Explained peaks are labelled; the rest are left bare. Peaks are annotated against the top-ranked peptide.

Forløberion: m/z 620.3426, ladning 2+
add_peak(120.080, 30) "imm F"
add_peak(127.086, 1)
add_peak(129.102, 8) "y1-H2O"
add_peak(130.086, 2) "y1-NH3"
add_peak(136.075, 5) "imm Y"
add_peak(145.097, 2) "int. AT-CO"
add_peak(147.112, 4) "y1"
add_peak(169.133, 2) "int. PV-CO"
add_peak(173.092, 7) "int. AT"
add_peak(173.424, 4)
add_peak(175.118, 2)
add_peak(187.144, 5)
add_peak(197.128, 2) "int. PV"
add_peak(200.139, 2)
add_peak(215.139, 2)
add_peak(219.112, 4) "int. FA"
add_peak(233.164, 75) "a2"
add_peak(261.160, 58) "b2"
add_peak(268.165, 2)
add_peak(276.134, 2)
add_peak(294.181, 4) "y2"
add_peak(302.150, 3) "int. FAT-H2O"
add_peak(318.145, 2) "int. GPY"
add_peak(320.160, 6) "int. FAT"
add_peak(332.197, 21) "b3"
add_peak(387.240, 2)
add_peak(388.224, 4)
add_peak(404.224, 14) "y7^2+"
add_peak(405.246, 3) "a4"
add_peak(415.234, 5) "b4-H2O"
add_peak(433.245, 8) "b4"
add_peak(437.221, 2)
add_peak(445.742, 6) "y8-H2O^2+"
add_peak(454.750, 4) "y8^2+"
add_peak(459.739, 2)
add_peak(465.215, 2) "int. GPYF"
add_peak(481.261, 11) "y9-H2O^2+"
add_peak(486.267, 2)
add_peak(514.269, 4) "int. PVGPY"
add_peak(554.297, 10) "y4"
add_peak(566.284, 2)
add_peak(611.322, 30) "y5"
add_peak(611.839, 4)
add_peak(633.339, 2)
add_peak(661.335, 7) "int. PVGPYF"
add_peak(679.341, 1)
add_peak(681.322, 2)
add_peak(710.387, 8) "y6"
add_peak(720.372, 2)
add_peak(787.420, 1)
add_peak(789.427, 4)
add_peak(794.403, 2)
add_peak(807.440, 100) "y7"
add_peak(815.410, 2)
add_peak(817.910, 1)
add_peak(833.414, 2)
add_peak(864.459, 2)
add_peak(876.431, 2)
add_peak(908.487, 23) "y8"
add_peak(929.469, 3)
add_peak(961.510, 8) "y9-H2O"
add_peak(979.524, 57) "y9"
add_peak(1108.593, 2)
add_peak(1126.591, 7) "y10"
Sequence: LFATPVGPYFK
Probability correct: 99%
Close rivals: none
Molecular formula: C63H90N12O14 | Mass error: +0.6 ppm | Intensity explained: 89% | Organism: [Clostridium] asparagiforme | Order not shown by the fragments: P8-Y9

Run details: Recorded for this sample: material: cell lysate; treatment: vehicle (DMSO); time: 4 h. Digestion protease: trypsin. The mass spectrometer used for acquisition was Orbitrap Fusion.